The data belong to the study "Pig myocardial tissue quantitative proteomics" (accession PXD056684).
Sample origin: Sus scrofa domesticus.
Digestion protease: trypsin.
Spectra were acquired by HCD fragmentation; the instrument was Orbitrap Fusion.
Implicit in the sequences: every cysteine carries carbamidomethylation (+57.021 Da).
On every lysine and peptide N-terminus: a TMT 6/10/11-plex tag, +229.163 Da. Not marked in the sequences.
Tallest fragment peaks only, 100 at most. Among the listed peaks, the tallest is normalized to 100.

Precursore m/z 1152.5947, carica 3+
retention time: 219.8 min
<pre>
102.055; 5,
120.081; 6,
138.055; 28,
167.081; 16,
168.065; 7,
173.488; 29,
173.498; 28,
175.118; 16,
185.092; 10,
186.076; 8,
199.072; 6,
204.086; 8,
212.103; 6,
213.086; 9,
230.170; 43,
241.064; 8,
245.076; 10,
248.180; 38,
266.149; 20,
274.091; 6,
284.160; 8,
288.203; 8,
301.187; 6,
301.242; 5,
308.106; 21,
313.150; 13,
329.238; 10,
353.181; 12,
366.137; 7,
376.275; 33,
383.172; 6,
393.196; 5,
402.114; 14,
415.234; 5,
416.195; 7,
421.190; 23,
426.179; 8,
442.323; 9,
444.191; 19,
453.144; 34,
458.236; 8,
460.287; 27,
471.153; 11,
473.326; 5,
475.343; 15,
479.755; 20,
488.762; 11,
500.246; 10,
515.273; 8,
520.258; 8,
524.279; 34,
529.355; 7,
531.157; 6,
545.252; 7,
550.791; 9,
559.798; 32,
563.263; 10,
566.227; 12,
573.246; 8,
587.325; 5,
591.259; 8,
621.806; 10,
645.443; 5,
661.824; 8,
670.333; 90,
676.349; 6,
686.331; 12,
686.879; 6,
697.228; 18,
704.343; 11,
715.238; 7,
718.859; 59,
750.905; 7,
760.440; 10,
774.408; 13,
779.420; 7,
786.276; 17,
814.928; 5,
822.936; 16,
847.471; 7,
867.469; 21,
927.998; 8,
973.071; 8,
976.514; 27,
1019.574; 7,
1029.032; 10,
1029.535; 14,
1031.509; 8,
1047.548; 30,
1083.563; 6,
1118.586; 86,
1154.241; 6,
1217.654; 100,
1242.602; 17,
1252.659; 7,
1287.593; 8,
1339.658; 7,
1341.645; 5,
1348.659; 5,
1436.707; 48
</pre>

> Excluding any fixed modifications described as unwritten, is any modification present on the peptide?
Modifications to report: none.

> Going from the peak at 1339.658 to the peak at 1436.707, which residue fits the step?
The residue matching the gap of 97.049 is proline (P), residue mass 97.053.

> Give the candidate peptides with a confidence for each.
VLSSSGSEAAVPSVCFLVPPPNQEAQDAITR [0.99]

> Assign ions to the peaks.
imm E = 102.055 | imm F = 120.081 | y1 = 175.118 | whole tag = 230.170 | int VPS-18 = 266.149 | int VPS = 284.160 | a1 = 301.242 | b1 = 329.238 | int CFL = 421.190 | b2 = 442.323 | int PSVC = 444.191 | y4 = 460.287 | int VCFL = 520.258 | b3 = 529.355 | int PSVCF = 591.259 | y11(2+) = 621.806 | y12-17(2+) = 661.824 | y12(2+) = 670.333 | int PSVCFL = 704.343 | y13(2+) = 718.859 | b6 = 760.440 | y7 = 774.408 | b7 = 847.471 | b8 = 976.514 | b9-18 = 1029.535 | y9 = 1031.509 | b9 = 1047.548 | b10 = 1118.586 | b11 = 1217.654 | y11 = 1242.602 | y12 = 1339.658 | y25(2+) = 1348.659 | y13 = 1436.707

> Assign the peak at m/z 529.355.
Peak m/z 529.355 -> b3: the first 3 residues (VLS), charge 1+.

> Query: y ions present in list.
y1, y4, y7, y9, y11, y12, y13 and y25.

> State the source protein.
Plectin (A0A8D0NHE9), residues 1603 to 1633; number of other genes with the same peptide: 23.